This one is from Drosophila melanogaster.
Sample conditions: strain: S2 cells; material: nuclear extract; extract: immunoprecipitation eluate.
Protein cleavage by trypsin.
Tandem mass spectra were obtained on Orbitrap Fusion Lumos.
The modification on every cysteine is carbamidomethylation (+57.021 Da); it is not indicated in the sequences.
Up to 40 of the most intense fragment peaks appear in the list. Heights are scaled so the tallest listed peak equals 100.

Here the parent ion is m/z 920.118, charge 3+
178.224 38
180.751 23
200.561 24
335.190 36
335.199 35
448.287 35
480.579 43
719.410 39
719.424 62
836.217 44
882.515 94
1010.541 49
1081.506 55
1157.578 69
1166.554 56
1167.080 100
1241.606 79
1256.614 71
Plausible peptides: {"GLQQGTTDKDLVNM[+15.9949]CAQYGTIISTK": 0.90}
Elemental formula: C115H192N32O42S2
Intensity explained: 37%
Protein: Protein alan shepard (shep, Q8MSV2)
Species: Drosophila melanogaster
Stretches of unproven order: G1-Q4, G5-L11, V12-M14, C15-A16, Q17-Y18, G19-I22, S23-K25
Ions assigned:
335.190 y3
719.424 y7
1010.541 y9
1241.606 y11
1166.554 y21++
1157.578 b11